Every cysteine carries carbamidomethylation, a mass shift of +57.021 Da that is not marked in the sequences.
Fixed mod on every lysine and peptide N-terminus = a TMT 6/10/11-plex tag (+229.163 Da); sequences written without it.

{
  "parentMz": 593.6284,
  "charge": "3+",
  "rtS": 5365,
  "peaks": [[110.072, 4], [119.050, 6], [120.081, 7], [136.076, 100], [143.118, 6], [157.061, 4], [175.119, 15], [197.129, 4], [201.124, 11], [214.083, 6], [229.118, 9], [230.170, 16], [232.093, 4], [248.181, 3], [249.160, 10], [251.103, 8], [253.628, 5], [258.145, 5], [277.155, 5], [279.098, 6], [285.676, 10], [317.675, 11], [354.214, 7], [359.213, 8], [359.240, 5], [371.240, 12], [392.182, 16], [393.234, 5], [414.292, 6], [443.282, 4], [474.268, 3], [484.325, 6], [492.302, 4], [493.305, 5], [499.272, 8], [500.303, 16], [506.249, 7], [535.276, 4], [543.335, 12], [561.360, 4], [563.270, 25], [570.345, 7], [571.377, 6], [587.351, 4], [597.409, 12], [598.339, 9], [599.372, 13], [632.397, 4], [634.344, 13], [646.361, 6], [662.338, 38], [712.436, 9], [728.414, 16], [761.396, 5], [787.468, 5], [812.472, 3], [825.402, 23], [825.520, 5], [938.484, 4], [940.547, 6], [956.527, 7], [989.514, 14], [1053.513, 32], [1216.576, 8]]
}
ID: EM[Oxidation]GVYLDYISSGLS (99%)
Formula: C76[13C]4H124N15[15N]O27S; Calculated monoisotopic mass: 1777.8647 Da; Backbone bonds with an ion: 8 of 13; From protein: Allophycocyanin beta chain (apcB, P06113); Residues whose order the peaks leave open: I9-S14
Interpreted peaks: 136.076 [imm. Y], 662.338 [b4], 1053.513 [b7], 563.270 [b3], 825.402 [b5], 230.170 [whole tag], 392.182 [internal YLD], 989.514 [b7-CH4SO], 634.344 [a4], 201.124 [y2-H2O], 249.160 [internal YL-CO], 229.118 [internal LD], 598.339 [b4-CH4SO], 251.103 [internal DY-CO], 1216.576 [b8], 499.272 [b3-CH4SO], 359.213 [b1], 506.249 [b2], 279.098 [internal DY], 214.083 [internal SSG-H2O], 277.155 [internal YL], 258.145 [y3-H2O], 232.093 [internal SSG], 938.484 [b6], 535.276 [a3]
Another precursor seems to contribute: GGVGVELDLDLIPVR [z=3] - 175.119 [y1], 371.240 [y3], 443.282 [b3], 484.325 [y4], 500.303 [b4], 597.409 [y5], 599.372 [b5], 712.436 [y6], 728.414 [b6], 825.520 [y7], 940.547 [y8], 956.527 [b8]

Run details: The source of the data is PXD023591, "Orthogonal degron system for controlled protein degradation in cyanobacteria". Sample species: Synechococcus elongatus PCC 7942 = FACHB-805. Enzyme used for proteolysis: trypsin.